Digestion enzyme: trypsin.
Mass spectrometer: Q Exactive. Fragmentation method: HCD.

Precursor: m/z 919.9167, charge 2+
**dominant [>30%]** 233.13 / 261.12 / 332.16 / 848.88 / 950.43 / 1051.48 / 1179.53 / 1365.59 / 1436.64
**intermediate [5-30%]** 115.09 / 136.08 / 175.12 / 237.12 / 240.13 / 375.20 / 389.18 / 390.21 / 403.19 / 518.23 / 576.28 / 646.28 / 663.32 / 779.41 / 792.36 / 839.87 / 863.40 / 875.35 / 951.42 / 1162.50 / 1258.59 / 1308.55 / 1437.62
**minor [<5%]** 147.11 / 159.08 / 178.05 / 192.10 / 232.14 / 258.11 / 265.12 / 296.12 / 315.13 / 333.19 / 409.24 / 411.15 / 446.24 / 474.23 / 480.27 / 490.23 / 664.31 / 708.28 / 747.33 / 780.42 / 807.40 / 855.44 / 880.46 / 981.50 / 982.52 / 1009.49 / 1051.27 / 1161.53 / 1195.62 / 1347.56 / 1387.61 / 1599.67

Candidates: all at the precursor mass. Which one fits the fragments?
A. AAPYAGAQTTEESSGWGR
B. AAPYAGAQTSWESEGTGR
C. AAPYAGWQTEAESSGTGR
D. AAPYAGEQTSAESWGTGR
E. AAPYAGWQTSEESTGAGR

D = AAPYAGEQTSAESWGTGR.

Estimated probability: 99%
Peak assignments:
| m/z | ion |
|---|---|
| 115.09 | a2 |
| 136.08 | Imm-Y |
| 159.08 | int. SA |
| 175.12 | y1 |
| 232.14 | y2 |
| 233.13 | int. PY-CO |
| 240.13 | b3 |
| 258.11 | int. EQ |
| 261.12 | int. PY |
| 315.13 | int. GEQ |
| 332.16 | int. APY |
| 333.19 | y3 |
| 375.20 | a4 |
| 389.18 | int. PYAG |
| 390.21 | y4 |
| 403.19 | b4 |
| 446.24 | a5 |
| 474.23 | b5 |
| 518.23 | int. PYAGE |
| 576.28 | y5 |
| 646.28 | y12-NH3++ |
| 663.32 | y6 |
| 792.36 | y7 |
| 839.87 | y16-H2O++ |
| 848.88 | y16++ |
| 863.40 | y8 |
| 950.43 | y9 |
| 1051.48 | y10 |
| 1161.53 | y11-H2O |
| 1162.50 | y11-NH3 |
| 1179.53 | y11 |
| 1365.59 | y13 |
| 1436.64 | y14 |